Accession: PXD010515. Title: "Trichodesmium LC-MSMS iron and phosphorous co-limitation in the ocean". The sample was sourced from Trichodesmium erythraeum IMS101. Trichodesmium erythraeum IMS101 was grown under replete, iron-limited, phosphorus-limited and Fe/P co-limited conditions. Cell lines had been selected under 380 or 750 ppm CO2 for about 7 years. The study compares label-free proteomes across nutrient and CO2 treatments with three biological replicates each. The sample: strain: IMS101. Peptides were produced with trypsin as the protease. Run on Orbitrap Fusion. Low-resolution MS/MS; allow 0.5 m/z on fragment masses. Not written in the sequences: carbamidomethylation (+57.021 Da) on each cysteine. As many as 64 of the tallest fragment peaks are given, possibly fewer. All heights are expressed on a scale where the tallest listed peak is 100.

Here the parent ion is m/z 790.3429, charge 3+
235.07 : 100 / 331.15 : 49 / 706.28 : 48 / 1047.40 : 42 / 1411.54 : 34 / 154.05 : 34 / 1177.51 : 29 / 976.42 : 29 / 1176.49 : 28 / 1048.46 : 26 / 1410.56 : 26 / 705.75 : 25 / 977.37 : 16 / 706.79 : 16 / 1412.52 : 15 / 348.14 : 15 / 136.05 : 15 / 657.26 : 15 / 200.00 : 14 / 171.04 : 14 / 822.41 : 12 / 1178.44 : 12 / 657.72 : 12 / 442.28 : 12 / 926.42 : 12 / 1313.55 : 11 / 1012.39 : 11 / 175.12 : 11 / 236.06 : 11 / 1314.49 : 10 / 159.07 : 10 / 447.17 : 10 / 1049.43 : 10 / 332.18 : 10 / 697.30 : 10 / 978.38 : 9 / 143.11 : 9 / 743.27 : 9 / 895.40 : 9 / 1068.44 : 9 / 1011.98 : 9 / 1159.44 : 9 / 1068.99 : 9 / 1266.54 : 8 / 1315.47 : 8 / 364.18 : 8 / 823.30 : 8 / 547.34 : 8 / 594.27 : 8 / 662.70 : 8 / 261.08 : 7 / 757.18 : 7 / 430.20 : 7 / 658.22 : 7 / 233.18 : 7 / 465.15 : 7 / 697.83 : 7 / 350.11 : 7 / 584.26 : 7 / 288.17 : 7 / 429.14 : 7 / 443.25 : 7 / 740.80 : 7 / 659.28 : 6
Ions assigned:
* 159.07 = immonium W
* 175.12 = y1
* 235.07 = b2
* 331.15 = y3
* 348.14 = b3
* 429.14 = y4-NH3
* 547.34 = y5
* 657.26 = y11²⁺
* 706.28 = y12²⁺
* 976.42 = y8
* 977.37 = y8 isotope
* 1047.40 = y9
* 1068.44 = y18²⁺
* 1159.44 = y10-NH3
* 1176.49 = y10
* 1313.55 = y11
* 1314.49 = y11 isotope
* 1410.56 = y12
Possible peptides: {"SM[Oxidation]IFDDSFPHEAWNETDGVR": "99%"}
Modifications: oxidation on M2 | Formula: C103H145N27O36S | Calculated monoisotopic mass: 2368.0066 Da | Error: +0.1 ppm | Matched intensity: 45% | Cleavages seen: 10 of 19 | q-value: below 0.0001 | Protein's organism: Trichodesmium erythraeum | Neutral mass: 2368.007 Da | Stretches of unproven order: S1-M2, F4-F8, W13-E15, T16-D17, G18-V19